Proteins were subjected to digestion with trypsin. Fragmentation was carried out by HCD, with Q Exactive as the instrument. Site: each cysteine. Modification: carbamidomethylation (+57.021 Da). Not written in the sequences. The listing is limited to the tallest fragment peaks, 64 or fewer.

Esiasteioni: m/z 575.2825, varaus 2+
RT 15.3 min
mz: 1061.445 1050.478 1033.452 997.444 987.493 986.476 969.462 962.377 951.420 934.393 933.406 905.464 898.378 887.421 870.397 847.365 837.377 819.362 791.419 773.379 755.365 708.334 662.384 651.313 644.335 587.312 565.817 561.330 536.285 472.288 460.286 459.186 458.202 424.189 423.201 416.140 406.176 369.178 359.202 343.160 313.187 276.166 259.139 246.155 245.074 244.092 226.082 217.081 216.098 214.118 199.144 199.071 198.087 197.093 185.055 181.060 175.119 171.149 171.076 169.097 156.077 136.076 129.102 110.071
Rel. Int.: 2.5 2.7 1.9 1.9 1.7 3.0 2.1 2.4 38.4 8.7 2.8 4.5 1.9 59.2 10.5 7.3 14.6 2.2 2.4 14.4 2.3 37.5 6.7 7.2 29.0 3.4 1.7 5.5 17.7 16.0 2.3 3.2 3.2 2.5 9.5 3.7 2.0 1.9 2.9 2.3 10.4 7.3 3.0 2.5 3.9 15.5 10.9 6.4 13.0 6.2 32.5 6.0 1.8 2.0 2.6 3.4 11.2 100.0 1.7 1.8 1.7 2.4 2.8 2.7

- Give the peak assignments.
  {"175.119": "y(1) +R", "276.166": "y(2) +T", "423.201": "y(3) +M(+15.99)", "536.285": "y(4) +I", "651.313": "y(5) +D", "708.334": "y(6) +G", "837.377": "y(7) +E", "951.420": "y(8) +N", "1050.478": "y(9) +V", "199.144": "b(2) +VV", "313.187": "b(3) +N", "259.139": "y(2)-NH3", "359.202": "y(3)-CH4SO", "406.176": "y(3)-NH3", "472.288": "y(4)-CH4SO", "587.312": "y(5)-CH4SO", "644.335": "y(6)-CH4SO", "773.379": "y(7)-CH4SO", "819.362": "y(7)-H2O", "887.421": "y(8)-CH4SO", "933.406": "y(8)-H2O", "934.393": "y(8)-NH3", "1033.452": "y(9)-NH3", "171.149": "a(2)", "214.118": "VN internal", "216.098": "NE-CO internal", "226.082": "NE-H2O internal", "244.092": "NE internal", "343.160": "VNE internal", "416.140": "NEGD internal"}

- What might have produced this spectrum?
  VVNEGDIM(+15.99)TR
Reliability: 99%

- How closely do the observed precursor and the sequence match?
  The calculated m/z is 575.2821, so the error is +0.8 ppm.

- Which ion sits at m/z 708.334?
  m/z 708.334 = y(6); the last 6 residues (GDIMTR), charge 1+.

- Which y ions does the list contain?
  y1, y2, y3, y4, y5, y6, y7, y8 and y9.

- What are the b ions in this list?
  b2 and b3.